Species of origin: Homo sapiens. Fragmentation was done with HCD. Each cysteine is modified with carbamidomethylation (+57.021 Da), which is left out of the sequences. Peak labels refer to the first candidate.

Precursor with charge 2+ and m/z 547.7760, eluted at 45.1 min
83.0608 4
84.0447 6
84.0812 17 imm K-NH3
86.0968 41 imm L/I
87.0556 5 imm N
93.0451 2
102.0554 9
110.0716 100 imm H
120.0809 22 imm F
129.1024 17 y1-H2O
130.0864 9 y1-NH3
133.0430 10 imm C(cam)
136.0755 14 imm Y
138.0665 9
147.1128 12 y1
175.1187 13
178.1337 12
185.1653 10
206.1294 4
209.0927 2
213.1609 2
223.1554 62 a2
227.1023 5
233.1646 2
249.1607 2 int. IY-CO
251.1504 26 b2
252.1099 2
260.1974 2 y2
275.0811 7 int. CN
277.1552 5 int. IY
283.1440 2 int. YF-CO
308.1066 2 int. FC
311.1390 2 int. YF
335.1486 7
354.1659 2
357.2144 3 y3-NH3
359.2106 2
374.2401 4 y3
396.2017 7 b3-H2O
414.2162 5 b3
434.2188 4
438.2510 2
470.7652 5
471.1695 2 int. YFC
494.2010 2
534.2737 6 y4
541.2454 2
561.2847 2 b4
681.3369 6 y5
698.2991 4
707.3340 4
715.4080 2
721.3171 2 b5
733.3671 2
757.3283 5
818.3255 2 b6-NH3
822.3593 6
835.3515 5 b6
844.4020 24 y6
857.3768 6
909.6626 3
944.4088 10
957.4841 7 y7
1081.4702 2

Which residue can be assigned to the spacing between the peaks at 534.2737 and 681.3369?
Peak-to-peak difference 147.0632; matches phenylalanine (F), residue mass 147.0684.

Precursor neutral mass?
Applying (m/z − 1.00728) × 2 yields 1093.537 Da.

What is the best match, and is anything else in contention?
  HIYFCNLK	0.99

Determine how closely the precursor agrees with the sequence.
From the calculated m/z, 547.7762, an error of -0.4 ppm follows.